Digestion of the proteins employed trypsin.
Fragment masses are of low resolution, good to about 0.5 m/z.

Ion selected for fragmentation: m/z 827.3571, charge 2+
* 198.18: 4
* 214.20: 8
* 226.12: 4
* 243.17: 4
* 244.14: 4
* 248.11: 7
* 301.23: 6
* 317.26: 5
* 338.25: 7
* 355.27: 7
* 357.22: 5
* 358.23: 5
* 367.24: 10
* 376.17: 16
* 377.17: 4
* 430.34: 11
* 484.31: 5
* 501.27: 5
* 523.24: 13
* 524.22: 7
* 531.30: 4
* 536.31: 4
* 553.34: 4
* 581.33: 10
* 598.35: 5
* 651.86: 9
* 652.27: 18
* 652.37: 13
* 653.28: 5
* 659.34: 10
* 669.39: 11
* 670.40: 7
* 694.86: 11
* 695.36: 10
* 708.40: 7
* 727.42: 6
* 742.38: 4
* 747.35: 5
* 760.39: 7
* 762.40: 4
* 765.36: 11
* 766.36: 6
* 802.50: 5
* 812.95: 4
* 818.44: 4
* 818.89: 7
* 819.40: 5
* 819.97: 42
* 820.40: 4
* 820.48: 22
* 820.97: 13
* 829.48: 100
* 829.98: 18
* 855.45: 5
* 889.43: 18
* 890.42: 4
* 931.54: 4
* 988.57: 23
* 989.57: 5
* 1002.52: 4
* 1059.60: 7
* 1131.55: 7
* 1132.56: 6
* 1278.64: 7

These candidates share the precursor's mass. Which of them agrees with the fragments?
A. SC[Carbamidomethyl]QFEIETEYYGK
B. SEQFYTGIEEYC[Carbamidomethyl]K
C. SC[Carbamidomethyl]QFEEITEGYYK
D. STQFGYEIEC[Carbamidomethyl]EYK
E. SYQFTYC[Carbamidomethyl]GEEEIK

Answer: A
The b and y ion matches total 13 for A, 2 for B, 10 for C, 3 for D and 0 for E.

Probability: 0.99
Ions assigned:
- b2, 248.11
- y3, 367.24
- b3, 376.17
- b3 isotope, 377.17
- b4, 523.24
- b5, 652.27
- y5, 659.34
- y11-H2O++, 694.86
- y6-H2O, 742.38
- b6-H2O, 747.35
- y6, 760.39
- b6, 765.36
- b6 isotope, 766.36
- precursor-H2O++, 818.44
- y7, 889.43
- y7 isotope, 890.42
- y8, 1002.52
- y9, 1131.55
- y9 isotope, 1132.56
- y10, 1278.64